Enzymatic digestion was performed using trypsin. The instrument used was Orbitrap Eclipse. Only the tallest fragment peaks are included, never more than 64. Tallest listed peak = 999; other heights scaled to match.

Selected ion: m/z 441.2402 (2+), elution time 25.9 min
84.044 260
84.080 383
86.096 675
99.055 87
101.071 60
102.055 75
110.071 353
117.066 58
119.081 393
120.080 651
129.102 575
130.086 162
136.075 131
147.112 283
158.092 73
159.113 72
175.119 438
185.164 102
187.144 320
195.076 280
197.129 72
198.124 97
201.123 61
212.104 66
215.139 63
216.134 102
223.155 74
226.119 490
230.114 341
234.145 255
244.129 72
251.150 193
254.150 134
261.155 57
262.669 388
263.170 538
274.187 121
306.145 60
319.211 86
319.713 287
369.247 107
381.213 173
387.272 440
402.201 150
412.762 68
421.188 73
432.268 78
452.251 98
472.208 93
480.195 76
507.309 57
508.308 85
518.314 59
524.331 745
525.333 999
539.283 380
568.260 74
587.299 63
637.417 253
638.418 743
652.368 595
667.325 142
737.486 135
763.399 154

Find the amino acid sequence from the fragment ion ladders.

Precursor m/z 441.2402 at 2+ works out to 880.466 Da neutral mass.

The y ladder begins at 19.018 (water plus a proton) and is read from the C-terminus:
y1 147.112: +128.094 = K
y2 234.145: +87.033 = S
y3 381.213: +147.068 = F
y4 452.251: +71.038 = A
y5 539.283: +87.032 = S
y6 652.368: +113.085 = L/I
MH+ minus the last y ion: 229.11 = possibly Q + T (order not shown)

That gives [229.11 Da]LSAFSK; these steps do not settle the rest. L stands for leucine or isoleucine, which have the same mass.

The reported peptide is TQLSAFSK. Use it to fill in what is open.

- TQ: calculated 229.106, observed 229.11
The whole peptide comes to 880.465 Da, against 880.466 measured.

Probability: 99%
Ion assignments: immonium L/I (86.096), immonium F (120.080), y6 (652.368), y1-H2O (129.102), immonium K-NH3 (84.080), y5 (539.283), b2 (230.114), y1 (147.112), immonium Q-NH3 (84.044), y2 (234.145), y3 (381.213), y1-NH3 (130.086), y7-NH3 (763.399), y2-H2O (216.134), y4 (452.251), b2-H2O (212.104), internal SAF (306.145), immonium Q (101.071)
Likely interfering peptide: GSVIHLVR (2+, m/z 440.77): y1 (175.119), b3 (244.129), y2 (274.187), y3 (387.272), y4 (524.331), y5 (637.417)